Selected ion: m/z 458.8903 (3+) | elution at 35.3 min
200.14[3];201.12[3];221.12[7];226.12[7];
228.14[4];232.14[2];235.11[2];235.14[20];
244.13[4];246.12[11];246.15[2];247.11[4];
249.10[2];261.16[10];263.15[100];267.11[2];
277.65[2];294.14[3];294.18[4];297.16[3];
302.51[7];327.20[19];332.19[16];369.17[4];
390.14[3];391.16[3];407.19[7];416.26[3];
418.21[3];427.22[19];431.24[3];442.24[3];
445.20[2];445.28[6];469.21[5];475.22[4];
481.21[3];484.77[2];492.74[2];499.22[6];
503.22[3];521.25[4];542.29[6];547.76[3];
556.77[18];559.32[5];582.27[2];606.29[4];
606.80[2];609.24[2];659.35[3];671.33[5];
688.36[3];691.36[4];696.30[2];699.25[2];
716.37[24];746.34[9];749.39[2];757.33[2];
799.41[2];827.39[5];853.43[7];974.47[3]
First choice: YVAGMHGNEALGR
Reliability: high, 99%
Theoretical neutral mass: 1373.6510 Da
Precursor error: -1.4 ppm
Backbone bonds with an ion: 9 of 12
Organism: Homo sapiens
Neutral mass: 1373.649 Da
Peaks accounted for: 228.14 -> internal VAG | 232.14 -> y2 | 235.14 -> a2 | 416.26 -> y4 | 418.21 -> y8-H2O++ | 427.22 -> y8++ | 492.74 -> y9++ | 521.25 -> y10++ | 547.76 -> y11-H2O++ | 556.77 -> y11++ | 606.29 -> y12++ | 659.35 -> y6 | 716.37 -> y7 | 853.43 -> y8

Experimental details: Sample source (organism): Homo sapiens. Day 17 low-protein (0.2% N2) culture supernatant: urea denaturation, DTT/IAA, ethanol precipitation, trypsin digestion, iRT peptides; vesicles enriched by ultracentrifugation. Label-free DDA/DIA on Q Exactive HF-X. Sample conditions: method: label-free LC-MS/MS, Q Exactive HF-X. The peptides come from proteins digested with trypsin. Fragmentation method: HCD.